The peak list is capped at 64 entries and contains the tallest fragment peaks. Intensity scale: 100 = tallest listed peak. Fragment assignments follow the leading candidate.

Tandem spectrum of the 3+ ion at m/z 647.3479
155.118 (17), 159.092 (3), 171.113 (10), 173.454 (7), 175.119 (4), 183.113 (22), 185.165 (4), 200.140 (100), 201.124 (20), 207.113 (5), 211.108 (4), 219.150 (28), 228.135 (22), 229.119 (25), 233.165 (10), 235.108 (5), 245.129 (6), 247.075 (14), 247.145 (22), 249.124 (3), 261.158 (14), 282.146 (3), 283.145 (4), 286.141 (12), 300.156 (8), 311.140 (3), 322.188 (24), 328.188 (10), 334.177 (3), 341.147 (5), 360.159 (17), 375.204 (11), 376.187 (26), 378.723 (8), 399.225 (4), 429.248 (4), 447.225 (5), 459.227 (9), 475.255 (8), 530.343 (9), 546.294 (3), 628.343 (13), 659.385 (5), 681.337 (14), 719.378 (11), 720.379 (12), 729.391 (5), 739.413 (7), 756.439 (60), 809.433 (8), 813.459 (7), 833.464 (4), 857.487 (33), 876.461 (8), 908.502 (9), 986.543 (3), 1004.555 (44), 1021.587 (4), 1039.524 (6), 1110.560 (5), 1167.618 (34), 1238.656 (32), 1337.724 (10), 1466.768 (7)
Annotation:
171.11: int VA
200.14: a2
201.12: int VE-CO
207.11: int AY-CO
211.11: b2-NH3
219.15: int FV-CO
228.14: b2
229.12: int VE
233.17: int IF-CO
235.11: int AY
247.15: int FV
249.12: int FT
261.16: int IF
282.15: int EVA-H2O
283.15: int YF-CO
300.16: int EVA
311.14: int YF
328.19: int VEV
334.18: int VAY
341.15: int PEN
375.20: b3
376.19: int FVE
378.72: y6 2+
399.23: int VEVA
429.25: y7 2+
475.26: int FVEV
530.34: y4
659.39: y5
739.41: y6-NH3
756.44: y6
857.49: y7
986.54: y8-H2O
1004.56: y8
1167.62: y9
1238.66: y10
1337.72: y11
1466.77: y12
Candidate: NIFVEVAYFTPENIRK
Certainty: 99%
Mods: none | Calculated mass: 1939.0203 Da | Bonds covered: 11 of 15 | Protein match: Phenylalanine--tRNA ligase beta subunit (pheT, Q8RHB5) | Order taken from the database: N1-I2, N13-K16

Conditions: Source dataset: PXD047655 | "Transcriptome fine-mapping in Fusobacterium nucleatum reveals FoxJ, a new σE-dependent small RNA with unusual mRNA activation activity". The sample analysed here came from Fusobacterium nucleatum subsp. nucleatum ATCC 23726. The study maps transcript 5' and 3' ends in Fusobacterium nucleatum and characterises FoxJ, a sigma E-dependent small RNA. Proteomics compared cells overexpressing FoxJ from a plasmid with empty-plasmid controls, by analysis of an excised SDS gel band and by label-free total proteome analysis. Experimental condition: strain: ATCC 23726; material: cells; genome: NZ_CP028109.1. Enzyme used for proteolysis: trypsin. Spectra were acquired by HCD fragmentation; the instrument was Orbitrap Fusion.